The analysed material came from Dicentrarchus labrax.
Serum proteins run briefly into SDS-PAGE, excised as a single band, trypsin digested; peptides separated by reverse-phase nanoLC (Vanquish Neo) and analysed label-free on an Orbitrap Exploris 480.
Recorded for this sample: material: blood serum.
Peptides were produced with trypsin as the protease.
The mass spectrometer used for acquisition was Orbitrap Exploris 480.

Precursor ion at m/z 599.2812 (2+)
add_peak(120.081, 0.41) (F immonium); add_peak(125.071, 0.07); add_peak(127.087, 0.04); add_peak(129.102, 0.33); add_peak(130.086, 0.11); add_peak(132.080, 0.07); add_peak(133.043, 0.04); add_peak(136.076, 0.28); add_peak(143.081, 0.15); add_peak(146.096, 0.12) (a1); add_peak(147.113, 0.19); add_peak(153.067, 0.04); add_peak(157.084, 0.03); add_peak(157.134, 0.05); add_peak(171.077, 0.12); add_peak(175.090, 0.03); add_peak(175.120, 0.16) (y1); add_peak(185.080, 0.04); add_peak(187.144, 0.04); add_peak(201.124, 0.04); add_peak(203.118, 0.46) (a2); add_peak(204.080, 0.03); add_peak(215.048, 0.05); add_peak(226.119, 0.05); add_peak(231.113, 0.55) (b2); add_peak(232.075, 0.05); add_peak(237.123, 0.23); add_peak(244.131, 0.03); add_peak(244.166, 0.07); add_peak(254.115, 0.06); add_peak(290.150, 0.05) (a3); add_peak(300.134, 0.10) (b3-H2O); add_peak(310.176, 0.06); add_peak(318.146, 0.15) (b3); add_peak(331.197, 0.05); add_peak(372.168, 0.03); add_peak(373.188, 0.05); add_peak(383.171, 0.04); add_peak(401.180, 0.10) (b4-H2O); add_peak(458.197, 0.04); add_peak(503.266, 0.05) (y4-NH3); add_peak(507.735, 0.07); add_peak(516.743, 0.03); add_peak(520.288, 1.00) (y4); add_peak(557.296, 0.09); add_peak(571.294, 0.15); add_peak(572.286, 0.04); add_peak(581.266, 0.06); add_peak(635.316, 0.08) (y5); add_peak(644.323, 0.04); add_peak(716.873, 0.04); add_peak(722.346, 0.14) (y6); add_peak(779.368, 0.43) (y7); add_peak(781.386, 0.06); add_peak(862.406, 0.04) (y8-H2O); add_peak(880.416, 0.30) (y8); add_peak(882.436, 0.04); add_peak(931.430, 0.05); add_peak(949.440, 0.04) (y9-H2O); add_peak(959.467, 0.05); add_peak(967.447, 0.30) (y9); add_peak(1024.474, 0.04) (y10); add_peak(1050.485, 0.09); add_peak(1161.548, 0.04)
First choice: [Delta:H(2)C(2)]-FGSTGSDPTFR
Conf.: moderate, 80%
Observed mass: 1196.548 Da